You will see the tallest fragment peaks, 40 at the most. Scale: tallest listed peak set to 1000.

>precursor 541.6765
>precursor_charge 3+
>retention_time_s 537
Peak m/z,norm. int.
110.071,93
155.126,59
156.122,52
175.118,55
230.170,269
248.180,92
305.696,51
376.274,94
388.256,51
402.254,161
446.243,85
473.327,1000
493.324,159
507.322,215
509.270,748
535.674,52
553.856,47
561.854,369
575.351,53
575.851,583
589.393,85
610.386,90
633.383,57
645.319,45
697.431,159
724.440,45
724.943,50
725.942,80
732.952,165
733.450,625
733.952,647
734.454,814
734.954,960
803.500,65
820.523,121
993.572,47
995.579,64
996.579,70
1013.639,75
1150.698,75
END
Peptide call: (tmt)-SEK(tmt)PLHPK(tmt) (prob. 0.99)
Chemical formula: C66[13C]12H130N15[15N]3O18
Calculated mass: 1622.0124 Da
Explained intensity: 36%
Backbone bonds with an ion: 5 of 7
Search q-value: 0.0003
Protein's organism: Chaetomium thermophilum
Fragment ions: Imm-H = 110.07; tag ion = 230.17; y3^2 = 305.70; y1 = 376.27; b3^2 = 402.25; b2 = 446.24; y2 = 473.33; b5^2 = 507.32; precursor-18^3 = 535.67; b6^2 = 575.85; y6^2 = 589.39; y3 = 610.39; b3 = 803.50; y5 = 820.52; b5 = 1013.64; b6 = 1150.70

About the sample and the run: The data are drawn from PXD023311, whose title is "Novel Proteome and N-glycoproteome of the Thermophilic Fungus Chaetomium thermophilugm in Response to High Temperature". The sample material stems from Thermochaetoides thermophila. The sample: strain: CGMCC 3.17990; material: mycelium; medium: CCM medium; time: 3 days growth; temperature: 30, 50 and 55 °C mixed in one TMT set; fraction: 12. The enzyme used for digestion was trypsin. Acquisition: HCD on Q Exactive Plus.